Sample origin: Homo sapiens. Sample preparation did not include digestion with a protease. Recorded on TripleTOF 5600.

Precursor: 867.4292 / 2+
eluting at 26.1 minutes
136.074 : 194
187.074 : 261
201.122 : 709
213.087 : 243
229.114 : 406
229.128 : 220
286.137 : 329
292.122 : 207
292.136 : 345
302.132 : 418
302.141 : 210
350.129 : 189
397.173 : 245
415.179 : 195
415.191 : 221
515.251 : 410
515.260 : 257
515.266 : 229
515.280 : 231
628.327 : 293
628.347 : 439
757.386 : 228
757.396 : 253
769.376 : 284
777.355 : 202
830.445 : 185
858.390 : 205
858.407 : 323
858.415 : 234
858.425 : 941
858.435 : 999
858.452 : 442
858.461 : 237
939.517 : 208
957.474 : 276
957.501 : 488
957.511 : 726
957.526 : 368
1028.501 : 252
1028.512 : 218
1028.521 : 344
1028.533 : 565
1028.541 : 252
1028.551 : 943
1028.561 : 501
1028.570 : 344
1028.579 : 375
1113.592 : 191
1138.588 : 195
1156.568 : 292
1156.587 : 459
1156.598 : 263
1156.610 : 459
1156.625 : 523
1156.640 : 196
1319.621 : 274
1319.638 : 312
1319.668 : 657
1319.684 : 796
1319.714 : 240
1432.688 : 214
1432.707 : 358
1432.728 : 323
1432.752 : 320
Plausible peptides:
- DLGEYQAVTELGRPDA 0.99
Mods: none; Formula: C74H116N20O28; Calculated mass: 1732.8268 Da; Cleavages seen: 11 of 15; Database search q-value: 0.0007; Protein: HLA class II histocompatibility antigen, DR beta 4 chain (HLA-DRB4, P13762); Protein positions: 72-87; Species: Homo sapiens
Interpreted peaks: 302.132: y3 | 515.260: y5 | 628.347: y6 | 757.386: y7 | 858.435: y8 | 957.501: y9 | 1028.541: y10 | 1156.598: y11 | 1319.668: y12 | 229.114: b2 | 286.137: b3 | 415.179: b4 | 777.355: b7 | 1432.707: b13 | 187.074: y2-H2O | 1138.588: y11-H2O | 397.173: b4-H2O | 858.407: b8-H2O | 201.122: a2 | 858.415: parent-H2O++ | 136.074: Imm-Y